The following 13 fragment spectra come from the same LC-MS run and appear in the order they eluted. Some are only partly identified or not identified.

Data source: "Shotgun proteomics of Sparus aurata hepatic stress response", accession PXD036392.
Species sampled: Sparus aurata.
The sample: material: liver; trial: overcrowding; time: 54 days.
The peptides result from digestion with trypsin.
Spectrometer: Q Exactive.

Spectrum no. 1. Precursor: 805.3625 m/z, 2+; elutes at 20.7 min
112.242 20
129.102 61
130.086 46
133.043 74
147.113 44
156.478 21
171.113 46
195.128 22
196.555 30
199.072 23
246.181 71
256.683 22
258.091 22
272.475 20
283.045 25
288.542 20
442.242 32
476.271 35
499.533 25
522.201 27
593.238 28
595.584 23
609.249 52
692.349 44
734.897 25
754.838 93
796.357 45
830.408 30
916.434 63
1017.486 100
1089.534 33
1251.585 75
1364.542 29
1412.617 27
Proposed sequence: TPC(+57.02)YATSHSETEVK
How sure: 0.75
Other possibilities: nothing close
Matched peaks:
- 129.102: y1-H2O
- 130.086: y1-NH3
- 133.043: immonium C(cam)
- 147.113: y1
- 171.113: a2
- 246.181: y2
- 258.091: internal PC(+57.02)
- 476.271: y4
- 522.201: b4
- 593.238: b5
- 609.249: b11-H2O²⁺
- 692.349: y6
- 754.838: y13²⁺
- 796.357: precursor-H2O²⁺
- 916.434: y8
- 1017.486: y9
- 1251.585: y11
- 1364.542: b12

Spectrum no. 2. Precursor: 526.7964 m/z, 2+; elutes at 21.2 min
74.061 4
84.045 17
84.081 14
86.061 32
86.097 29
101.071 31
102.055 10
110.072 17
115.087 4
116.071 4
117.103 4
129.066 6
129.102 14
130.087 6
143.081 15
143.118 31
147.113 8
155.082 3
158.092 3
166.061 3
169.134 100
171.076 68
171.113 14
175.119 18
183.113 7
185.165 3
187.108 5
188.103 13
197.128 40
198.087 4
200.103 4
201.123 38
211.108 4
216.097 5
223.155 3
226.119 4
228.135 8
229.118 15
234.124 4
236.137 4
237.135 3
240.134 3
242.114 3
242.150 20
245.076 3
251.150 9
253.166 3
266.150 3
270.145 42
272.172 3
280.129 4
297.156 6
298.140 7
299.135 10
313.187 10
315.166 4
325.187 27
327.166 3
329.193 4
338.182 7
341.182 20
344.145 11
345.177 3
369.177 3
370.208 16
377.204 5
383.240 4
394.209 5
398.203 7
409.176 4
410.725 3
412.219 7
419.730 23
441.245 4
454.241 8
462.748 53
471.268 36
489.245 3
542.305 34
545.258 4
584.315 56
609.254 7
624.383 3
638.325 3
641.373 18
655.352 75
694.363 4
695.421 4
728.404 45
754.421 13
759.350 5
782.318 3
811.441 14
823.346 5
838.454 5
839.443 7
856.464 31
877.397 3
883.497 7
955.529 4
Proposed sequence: PVQSVAPQAR
How sure: 0.99
Other possibilities: nothing close
Formula: C45H77N15O14 | Mass error: +0.8 ppm | Species: Sparus aurata
Matched peaks:
- 84.045: immonium Q-NH3
- 101.071: immonium Q
- 158.092: y1-NH3
- 169.134: a2
- 175.119: y1
- 197.128: b2
- 297.156: internal APQ
- 315.166: internal VQS
- 325.187: b3
- 394.209: b4-H2O
- 412.219: b4
- 419.730: y8-H2O²⁺
- 454.241: y4-NH3
- 471.268: y4
- 542.305: y5
- 641.373: y6
- 728.404: y7
- 838.454: y8-H2O
- 839.443: y8-NH3
- 856.464: y8
- 955.529: y9

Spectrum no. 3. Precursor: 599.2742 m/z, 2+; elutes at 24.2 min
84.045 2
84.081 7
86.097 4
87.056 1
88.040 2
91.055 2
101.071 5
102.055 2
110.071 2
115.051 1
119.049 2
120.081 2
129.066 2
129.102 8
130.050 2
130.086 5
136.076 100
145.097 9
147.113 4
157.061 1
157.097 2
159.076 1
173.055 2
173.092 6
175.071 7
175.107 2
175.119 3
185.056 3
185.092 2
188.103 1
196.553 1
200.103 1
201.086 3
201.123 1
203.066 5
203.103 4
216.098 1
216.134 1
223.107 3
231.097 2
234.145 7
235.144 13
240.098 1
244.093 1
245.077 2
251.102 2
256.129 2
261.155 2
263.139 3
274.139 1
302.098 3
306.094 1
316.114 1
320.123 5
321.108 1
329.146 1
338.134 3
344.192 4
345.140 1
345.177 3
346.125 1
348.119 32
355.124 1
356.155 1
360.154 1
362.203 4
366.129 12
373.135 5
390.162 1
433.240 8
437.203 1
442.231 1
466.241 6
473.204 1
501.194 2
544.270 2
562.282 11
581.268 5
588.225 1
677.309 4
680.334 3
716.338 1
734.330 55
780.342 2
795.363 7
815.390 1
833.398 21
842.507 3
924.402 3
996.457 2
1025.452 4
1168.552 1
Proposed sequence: TATEDVDYQR
How sure: 0.90
Other possibilities: nothing close
Formula: C49H76N14O21 | Mass error: +2.4 ppm | Species: Sparus aurata
Matched peaks:
- 84.045: immonium E-H2O
- 88.040: immonium D
- 101.071: immonium Q
- 102.055: immonium E
- 136.076: immonium Y
- 145.097: a2
- 173.092: b2
- 175.119: y1
- 256.129: b3-H2O
- 274.139: b3
- 346.125: internal TED
- 466.241: y3
- 581.268: y4
- 680.334: y5
- 795.363: y6
- 924.402: y7
- 1025.452: y8

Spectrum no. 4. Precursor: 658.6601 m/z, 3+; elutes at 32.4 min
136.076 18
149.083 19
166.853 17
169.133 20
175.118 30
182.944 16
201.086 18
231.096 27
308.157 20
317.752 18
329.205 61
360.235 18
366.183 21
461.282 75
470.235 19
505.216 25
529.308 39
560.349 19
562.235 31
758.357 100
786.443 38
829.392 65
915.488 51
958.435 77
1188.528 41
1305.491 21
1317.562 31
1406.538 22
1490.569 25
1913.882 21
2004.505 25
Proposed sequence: VNGN(-17.03)HGPVAETEEPVTGRK
How sure: 0.35
Other possibilities: VN(-17.03)GNHGPVAETEEPVTGRK 0.35
Matched peaks (first sequence):
- 201.086: internal AE
- 231.096: internal ET
- 329.205: y6²⁺
- 360.235: y3
- 461.282: y4
- 505.216: b5
- 560.349: y5
- 562.235: b6
- 758.357: b8
- 786.443: y7
- 829.392: b9
- 915.488: y8
- 958.435: b10
- 1188.528: b12
- 1317.562: b13

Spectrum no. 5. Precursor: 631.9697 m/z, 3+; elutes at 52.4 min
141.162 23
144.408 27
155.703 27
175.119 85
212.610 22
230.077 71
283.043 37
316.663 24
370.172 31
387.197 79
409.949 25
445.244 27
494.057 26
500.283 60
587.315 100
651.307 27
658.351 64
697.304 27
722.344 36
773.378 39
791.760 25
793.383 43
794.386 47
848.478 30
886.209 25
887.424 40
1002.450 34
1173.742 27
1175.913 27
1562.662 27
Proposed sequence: APAPAQDAAVDGGDASLPDR
How sure: 0.99
Other possibilities: nothing close
Formula: C78H124N24O31 | Mass error: +0.4 ppm | Species: Sparus aurata
Matched peaks:
- 175.119: y1
- 230.077: internal DGG
- 370.172: y3-NH3
- 387.197: y3
- 500.283: y4
- 587.315: y5
- 651.307: b7
- 658.351: y6
- 722.344: b8
- 773.378: y7
- 793.383: b9
- 887.424: y9
- 1002.450: y10

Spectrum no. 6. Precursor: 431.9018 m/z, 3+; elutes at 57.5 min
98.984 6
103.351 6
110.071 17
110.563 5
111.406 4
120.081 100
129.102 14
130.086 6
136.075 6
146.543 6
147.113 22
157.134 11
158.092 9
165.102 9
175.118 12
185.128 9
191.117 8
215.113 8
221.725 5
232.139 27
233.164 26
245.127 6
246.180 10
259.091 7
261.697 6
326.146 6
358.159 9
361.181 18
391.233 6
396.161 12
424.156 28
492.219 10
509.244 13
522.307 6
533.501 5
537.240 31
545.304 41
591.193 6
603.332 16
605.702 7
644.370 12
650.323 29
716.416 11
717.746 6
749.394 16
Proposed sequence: N(+0.98)GNHIIVLAEGR
How sure: 0.85
Other possibilities: NGN(+0.98)HIIVLAEGR 0.15
Formula: C55H92N18O18 | Mass error: -0.1 ppm | Species: Sparus aurata
Matched peaks (first sequence):
- 110.071: immonium H
- 158.092: y1-NH3
- 175.118: y1
- 215.113: y2-NH3
- 232.139: y2
- 361.181: y3
- 396.161: a4
- 424.156: b4
- 509.244: a5
- 537.240: b5
- 545.304: y5
- 644.370: y6
- 650.323: b6
- 749.394: b7

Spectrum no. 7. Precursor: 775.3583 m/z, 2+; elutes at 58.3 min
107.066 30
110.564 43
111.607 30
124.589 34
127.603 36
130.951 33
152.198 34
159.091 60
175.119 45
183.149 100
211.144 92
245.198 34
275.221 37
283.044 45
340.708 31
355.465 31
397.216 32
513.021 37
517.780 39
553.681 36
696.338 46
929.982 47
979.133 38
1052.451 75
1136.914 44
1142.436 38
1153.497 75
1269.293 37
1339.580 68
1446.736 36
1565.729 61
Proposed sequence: PLWTSETEGSDATR
How sure: 0.85
Other possibilities: nothing close
Formula: C65H100N18O26 | Mass error: -2.3 ppm | Species: Sparus aurata
Matched peaks:
- 159.091: immonium W
- 175.119: y1
- 183.149: a2
- 211.144: b2
- 696.338: b6-H2O
- 1052.451: y10
- 1153.497: y11
- 1339.580: y12

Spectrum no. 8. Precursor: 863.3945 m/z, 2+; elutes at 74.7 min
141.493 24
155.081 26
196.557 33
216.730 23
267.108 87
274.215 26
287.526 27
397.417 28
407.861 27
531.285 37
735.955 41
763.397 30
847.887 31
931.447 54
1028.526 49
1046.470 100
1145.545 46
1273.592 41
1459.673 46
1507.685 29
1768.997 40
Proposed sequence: HEWQVN(+0.98)GLDDIQDR
How sure: 0.90
Other possibilities: nothing close
Formula: C73H108N22O27 | Mass error: -0.6 ppm | Species: Sparus aurata
Matched peaks:
- 267.108: b2
- 531.285: y4
- 931.447: y8
- 1046.470: y9
- 1145.545: y10
- 1273.592: y11
- 1459.673: y12

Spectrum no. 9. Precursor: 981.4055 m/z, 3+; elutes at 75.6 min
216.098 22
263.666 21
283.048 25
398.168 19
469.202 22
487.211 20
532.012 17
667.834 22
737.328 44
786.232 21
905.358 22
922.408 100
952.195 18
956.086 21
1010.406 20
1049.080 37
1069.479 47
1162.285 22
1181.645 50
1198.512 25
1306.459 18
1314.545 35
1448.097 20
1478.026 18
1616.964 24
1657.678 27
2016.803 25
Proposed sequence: EGTQASEGYFSQSQEDEFGQSEESSAK
How sure: 0.90
Other possibilities: nothing close
Formula: C121H176N32O54 | Mass error: -2.1 ppm | Species: Sparus aurata
Matched peaks:
- 216.098: internal SQ
- 398.168: b4-H2O
- 469.202: b5-H2O
- 487.211: b5
- 737.328: y7
- 905.358: b9-H2O
- 922.408: y9
- 1010.406: y18²⁺
- 1069.479: y10
- 1198.512: y11
- 1657.678: y15

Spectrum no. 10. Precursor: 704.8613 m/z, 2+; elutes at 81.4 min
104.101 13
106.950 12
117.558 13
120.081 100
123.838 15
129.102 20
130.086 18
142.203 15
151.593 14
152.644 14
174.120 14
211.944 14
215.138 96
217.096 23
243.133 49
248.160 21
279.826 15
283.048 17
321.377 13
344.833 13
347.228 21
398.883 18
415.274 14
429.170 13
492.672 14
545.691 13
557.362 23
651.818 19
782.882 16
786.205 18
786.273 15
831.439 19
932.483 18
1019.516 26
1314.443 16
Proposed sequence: ELFSTC(+57.02)NPIVTK
How sure: 0.99
Other possibilities: nothing close
Formula: C62H101N15O20S | Mass error: +0.9 ppm | Species: Sparus aurata
Matched peaks:
- 120.081: immonium F
- 129.102: y1-H2O
- 130.086: y1-NH3
- 215.138: a2
- 243.133: b2
- 248.160: y2
- 347.228: y3
- 557.362: y5
- 831.439: y7
- 932.483: y8
- 1019.516: y9

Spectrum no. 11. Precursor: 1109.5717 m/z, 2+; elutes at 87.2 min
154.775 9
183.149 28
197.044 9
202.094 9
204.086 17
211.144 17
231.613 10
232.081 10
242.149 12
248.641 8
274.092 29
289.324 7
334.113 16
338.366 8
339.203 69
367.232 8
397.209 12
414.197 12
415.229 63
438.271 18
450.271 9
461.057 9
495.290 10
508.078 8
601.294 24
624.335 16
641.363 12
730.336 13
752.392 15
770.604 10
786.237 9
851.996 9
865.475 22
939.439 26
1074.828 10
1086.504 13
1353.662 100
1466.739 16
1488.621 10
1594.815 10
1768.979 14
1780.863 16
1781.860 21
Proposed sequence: PIQVGEQLPAVEVQEGEPGNK
How sure: 0.99
Other possibilities: nothing close
Formula: C96H156N26O34 | Mass error: +0.5 ppm | Species: Sparus aurata
Matched peaks:
- 183.149: a2
- 211.144: b2
- 242.149: internal IQ
- 339.203: b3
- 397.209: internal PAVE
- 414.197: internal QVGE
- 415.229: y4
- 438.271: b4
- 495.290: b5
- 601.294: y6
- 624.335: b6
- 730.336: y7
- 752.392: b7
- 865.475: b8
- 1086.504: y10
- 1353.662: y13
- 1466.739: y14
- 1594.815: y15
- 1780.863: y17
- 1781.860: y17 iso1

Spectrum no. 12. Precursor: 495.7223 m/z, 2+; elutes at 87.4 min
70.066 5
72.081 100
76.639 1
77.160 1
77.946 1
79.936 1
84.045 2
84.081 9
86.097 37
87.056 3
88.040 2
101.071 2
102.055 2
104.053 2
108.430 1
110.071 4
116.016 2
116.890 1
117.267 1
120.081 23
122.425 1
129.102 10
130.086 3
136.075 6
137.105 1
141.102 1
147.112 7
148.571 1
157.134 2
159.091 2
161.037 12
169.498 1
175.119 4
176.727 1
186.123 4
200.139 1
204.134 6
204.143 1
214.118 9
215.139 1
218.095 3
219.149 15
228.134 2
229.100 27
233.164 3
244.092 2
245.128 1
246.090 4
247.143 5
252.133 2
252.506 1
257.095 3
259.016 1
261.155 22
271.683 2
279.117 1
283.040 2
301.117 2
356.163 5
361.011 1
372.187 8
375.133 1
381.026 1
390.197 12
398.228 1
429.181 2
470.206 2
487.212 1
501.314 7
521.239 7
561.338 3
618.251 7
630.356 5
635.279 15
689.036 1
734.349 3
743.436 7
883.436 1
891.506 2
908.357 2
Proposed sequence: C(+39.99)IVNMEGGK
How sure: 0.75
Other possibilities: nothing close
Matched peaks:
- 72.081: immonium V
- 84.045: immonium E-H2O
- 84.081: immonium K-NH3
- 86.097: immonium L/I
- 87.056: immonium N
- 102.055: immonium E
- 104.053: immonium M
- 116.016: a1
- 129.102: y1-H2O
- 130.086: y1-NH3
- 147.112: y1
- 186.123: y2-H2O
- 204.134: y2
- 214.118: internal VN
- 218.095: internal NM-CO
- 229.100: a2
- 244.092: internal EGG
- 246.090: internal NM
- 257.095: b2
- 261.155: y3
- 356.163: b3
- 372.187: y4-H2O
- 375.133: internal NME
- 390.197: y4
- 470.206: b4
- 487.212: precursor-NH3²⁺
- 521.239: y5
- 618.251: y6-NH3
- 635.279: y6
- 734.349: y7

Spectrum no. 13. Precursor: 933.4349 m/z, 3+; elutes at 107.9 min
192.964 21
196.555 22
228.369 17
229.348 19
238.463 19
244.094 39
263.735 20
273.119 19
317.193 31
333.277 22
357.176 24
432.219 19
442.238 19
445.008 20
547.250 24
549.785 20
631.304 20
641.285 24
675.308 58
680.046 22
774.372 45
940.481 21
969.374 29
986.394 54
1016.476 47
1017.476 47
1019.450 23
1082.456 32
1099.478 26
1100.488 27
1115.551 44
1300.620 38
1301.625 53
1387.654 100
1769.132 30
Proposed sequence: QHNTFENDIQALSGQVNQVQDDAAR
How sure: 0.90
Other possibilities: nothing close
Formula: C115H180N38O44 | Mass error: -6.7 ppm | Species: Sparus aurata
Matched peaks:
- 244.094: internal EN
- 273.119: internal SGQ
- 317.193: y3
- 357.176: internal DIQ
- 432.219: y4
- 547.250: y5
- 675.308: y6
- 774.372: y7
- 969.374: b8-NH3
- 986.394: b8
- 1016.476: y9
- 1017.476: y9 iso1
- 1082.456: b9-NH3
- 1099.478: b9
- 1100.488: b9 iso1
- 1115.551: y10
- 1300.620: y12
- 1301.625: y12 iso1
- 1387.654: y13